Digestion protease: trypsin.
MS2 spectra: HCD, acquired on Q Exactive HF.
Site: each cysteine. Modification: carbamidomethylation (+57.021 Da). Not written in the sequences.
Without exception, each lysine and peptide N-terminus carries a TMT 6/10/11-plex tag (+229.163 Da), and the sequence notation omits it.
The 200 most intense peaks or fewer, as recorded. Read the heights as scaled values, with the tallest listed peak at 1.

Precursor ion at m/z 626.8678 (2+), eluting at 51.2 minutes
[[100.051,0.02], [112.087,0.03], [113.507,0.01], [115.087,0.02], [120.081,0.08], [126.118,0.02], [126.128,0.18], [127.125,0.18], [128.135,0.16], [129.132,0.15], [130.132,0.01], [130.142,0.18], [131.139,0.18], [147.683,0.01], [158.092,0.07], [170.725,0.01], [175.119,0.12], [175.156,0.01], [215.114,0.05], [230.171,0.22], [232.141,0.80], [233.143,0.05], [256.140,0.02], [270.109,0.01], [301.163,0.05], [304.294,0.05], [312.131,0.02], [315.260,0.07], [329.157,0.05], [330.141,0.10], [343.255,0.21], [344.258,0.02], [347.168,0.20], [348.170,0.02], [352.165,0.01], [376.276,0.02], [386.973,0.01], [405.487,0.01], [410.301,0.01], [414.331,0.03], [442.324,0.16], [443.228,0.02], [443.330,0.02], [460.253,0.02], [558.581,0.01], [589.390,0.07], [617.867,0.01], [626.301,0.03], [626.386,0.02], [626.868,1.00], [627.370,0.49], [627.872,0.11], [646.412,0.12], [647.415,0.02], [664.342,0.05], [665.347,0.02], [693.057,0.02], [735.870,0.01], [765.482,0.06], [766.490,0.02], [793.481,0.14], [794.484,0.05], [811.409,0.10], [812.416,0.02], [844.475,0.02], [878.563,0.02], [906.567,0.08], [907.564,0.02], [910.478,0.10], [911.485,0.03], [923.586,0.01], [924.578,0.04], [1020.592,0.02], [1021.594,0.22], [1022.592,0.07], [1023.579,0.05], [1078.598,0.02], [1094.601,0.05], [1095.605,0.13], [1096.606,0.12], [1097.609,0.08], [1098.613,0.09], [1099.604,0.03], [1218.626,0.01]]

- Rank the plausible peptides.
  LVFGFLN[Deamidated]GR
Assignment confidence: very strong, 99%

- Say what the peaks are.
  112.087 immonium R-17; 120.081 immonium F; 126.118 reporter ion; 126.128 reporter ion; 127.125 reporter ion; 128.135 reporter ion; 129.132 reporter ion; 130.132 reporter ion; 130.142 reporter ion; 131.139 reporter ion; 158.092 y1-17; 175.119 y1; 215.114 y2-17; 230.171 intact tag; 232.141 y2; 233.143 y2 M+1; 315.260 a1; 329.157 y3-18; 330.141 y3-17; 343.255 b1; 344.258 b1 M+1; 347.168 y3; 348.170 y3 M+1; 352.165 internal FGF; 414.331 a2; 442.324 b2; 443.228 y4-17; 443.330 b2 M+1; 460.253 y4; 589.390 b3; 617.867 precursor-18^2; 626.868 precursor^2; 627.370 precursor^2 M+1; 627.872 precursor^2 M+2; 646.412 b4; 647.415 b4 M+1; 664.342 y6; 665.347 y6 M+1; 765.482 a5; 766.490 a5 M+1; 793.481 b5; 794.484 b5 M+1; 811.409 y7; 812.416 y7 M+1; 906.567 b6; 907.564 b6 M+1; 910.478 y8; 911.485 y8 M+1; 1021.594 b7; 1022.592 b7 M+1